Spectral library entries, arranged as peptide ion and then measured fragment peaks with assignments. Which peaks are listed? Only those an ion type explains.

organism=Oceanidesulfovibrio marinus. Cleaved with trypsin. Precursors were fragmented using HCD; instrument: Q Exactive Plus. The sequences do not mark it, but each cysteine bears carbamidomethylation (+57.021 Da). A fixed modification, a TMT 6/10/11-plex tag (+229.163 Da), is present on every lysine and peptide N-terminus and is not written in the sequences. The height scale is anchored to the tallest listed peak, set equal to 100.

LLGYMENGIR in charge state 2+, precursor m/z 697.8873
136.076	100	immonium Y
158.092	13	y1-NH3
175.119	76	y1
230.170	100	whole tag
315.259	32	a1
343.254	68	b1
456.338	28	b2
459.267	38	y4
513.359	13	b3
676.423	20	b4
807.463	17	b5
936.506	20	b6
939.435	30	y8
1052.519	38	y9
1107.572	19	b8
P(correct): 99%

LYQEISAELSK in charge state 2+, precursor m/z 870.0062
136.076	8	immonium Y
230.170	100	whole tag
315.259	28	a1
343.253	73	b1
376.275	40	y1
463.306	39	y2
478.323	6	a2
506.317	34	b2
576.392	34	y3
634.376	23	b3
705.434	19	y4
735.420	8	a4
763.418	45	b4
776.473	17	y5
860.997	21	parent-H2O^2
861.496	29	parent-NH3^2
863.503	39	y6
876.501	29	b5
963.533	13	b6
976.587	20	y7
1034.574	8	b7
1105.627	17	y8
1163.614	19	b8
1216.668	5	y9-NH3
1233.688	16	y9
1276.701	11	b9
1363.729	6	b10
1396.750	24	y10
P(correct): 99%

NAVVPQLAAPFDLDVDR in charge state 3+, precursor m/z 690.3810
120.081	3	immonium F
175.119	19	y1
185.128	4	internal LA
198.123	7	internal PQ-CO
217.133	6	internal PF-CO
226.118	58	internal PQ
230.170	3	whole tag
245.128	4	internal PF
339.202	17	internal PQL
360.154	6	internal PFD
389.213	13	y3
410.239	8	internal PQLA
415.249	8	b2
488.739	12	y8^2
504.240	3	y4
514.318	32	b3
585.392	2	a4
588.265	3	internal PFDLD
613.386	100	b4
617.324	15	y5
732.352	9	y6
838.498	32	b6
879.421	8	y7
976.473	44	y8
1047.510	12	y9
1118.547	11	y10
1231.633	3	y11
P(correct): 99%

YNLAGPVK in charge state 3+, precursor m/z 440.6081
136.075	6	immonium Y
155.081	53	internal GP
169.133	21	internal PV-CO
197.128	8	internal PV
230.170	30	whole tag
254.150	22	internal GPV
286.702	31	y3^2
365.238	4	a1
376.275	100	y1
393.232	9	b1
475.343	43	y2
479.279	4	a2
507.275	61	b2
572.396	17	y3
592.365	18	a3
620.359	55	b3
629.418	35	y4
663.402	4	a4
691.397	20	b4
748.417	20	b5
P(correct): 99%

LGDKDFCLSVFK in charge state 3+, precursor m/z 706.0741
133.043	29	immonium C(cam)
230.170	71	whole tag
343.254	16	b1
376.275	100	y1
494.297	48	b5^2
515.302	18	b3
523.343	19	y2
647.846	15	b7^2
704.388	10	b8^2
709.445	17	y4
747.906	13	b9^2
801.460	12	y9^2
1129.628	10	y7
P(correct): 99%